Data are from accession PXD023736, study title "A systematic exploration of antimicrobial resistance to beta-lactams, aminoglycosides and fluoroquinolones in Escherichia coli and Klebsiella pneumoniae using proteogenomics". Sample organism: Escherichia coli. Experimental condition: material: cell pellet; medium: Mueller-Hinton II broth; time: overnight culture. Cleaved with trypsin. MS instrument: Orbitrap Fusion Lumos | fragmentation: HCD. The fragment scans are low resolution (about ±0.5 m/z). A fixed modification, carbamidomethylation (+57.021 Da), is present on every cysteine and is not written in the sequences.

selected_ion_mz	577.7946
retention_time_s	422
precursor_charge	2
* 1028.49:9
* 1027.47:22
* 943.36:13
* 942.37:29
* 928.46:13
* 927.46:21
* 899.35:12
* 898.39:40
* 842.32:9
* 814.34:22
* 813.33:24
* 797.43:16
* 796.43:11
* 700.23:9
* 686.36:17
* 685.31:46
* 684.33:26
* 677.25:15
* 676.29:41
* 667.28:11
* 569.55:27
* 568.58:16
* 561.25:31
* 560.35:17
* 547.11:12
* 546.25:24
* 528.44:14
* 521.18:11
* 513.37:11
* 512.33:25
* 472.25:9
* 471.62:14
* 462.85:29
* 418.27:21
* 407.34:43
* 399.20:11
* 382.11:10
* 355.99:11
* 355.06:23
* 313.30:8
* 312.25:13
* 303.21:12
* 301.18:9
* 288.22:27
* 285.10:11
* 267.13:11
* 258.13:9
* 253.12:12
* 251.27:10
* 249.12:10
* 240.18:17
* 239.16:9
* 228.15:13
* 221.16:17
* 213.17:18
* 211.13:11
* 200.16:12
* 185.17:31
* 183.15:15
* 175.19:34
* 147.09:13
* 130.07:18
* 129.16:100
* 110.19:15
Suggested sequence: LVEHDSGEIR
Reliability: 50%
Other possibilities: LVEHDSGELR (50%)
Mass alone cannot separate the I and L versions.
Measured neutral mass: 1153.575 Da
Fragment assignments (first sequence): 175.19 y1; 288.22 y2; 561.25 y5; 676.29 y6; 813.33 y7; 407.34 y7 2+; 942.37 y8; 521.18 y9 2+; 213.17 b2; 399.20 y3-H2O; 185.17 a2; 677.25 y6 13C; 943.36 y8 13C